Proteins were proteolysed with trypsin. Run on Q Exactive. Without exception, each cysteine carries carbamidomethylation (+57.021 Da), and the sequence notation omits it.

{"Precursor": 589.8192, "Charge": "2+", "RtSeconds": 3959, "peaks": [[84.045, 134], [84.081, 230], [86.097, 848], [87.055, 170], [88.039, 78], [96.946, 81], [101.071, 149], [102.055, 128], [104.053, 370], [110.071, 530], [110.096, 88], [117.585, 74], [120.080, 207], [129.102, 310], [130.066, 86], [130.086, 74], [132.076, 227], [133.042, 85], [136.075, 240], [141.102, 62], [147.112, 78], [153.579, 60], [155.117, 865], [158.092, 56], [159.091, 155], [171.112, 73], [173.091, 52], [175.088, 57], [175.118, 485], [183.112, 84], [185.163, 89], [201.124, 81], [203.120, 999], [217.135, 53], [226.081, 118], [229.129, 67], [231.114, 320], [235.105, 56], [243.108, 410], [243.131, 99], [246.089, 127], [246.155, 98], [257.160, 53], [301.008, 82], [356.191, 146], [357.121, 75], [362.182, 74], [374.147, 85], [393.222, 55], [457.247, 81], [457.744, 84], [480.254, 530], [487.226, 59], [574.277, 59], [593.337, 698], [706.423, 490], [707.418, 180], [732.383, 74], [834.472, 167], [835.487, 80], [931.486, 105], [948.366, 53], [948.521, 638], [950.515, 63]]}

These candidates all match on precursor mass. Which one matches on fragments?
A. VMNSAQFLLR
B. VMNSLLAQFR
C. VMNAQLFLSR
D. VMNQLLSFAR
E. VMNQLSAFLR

VMNQLLSFAR, option D. The number of matched b and y ions is 4 for A, 4 for B, 4 for C, 9 for D and 6 for E.

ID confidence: 0.99
Ions assigned:
| m/z | ion |
|---|---|
| 84.045 | Q-NH3 immonium |
| 86.097 | L/I immonium |
| 87.055 | N immonium |
| 101.071 | Q immonium |
| 104.053 | M immonium |
| 120.080 | F immonium |
| 158.092 | y1-NH3 |
| 175.118 | y1 |
| 183.112 | int LS-H2O |
| 201.124 | int LS |
| 203.120 | a2 |
| 229.129 | y2-NH3 |
| 231.114 | b2 |
| 235.105 | int SF |
| 243.108 | int NQ |
| 246.089 | int MN |
| 246.155 | y2 |
| 356.191 | int NQL |
| 374.147 | int MNQ |
| 393.222 | y3 |
| 480.254 | y4 |
| 593.337 | y5 |
| 706.423 | y6 |
| 834.472 | y7 |
| 931.486 | y8-NH3 |
| 948.521 | y8 |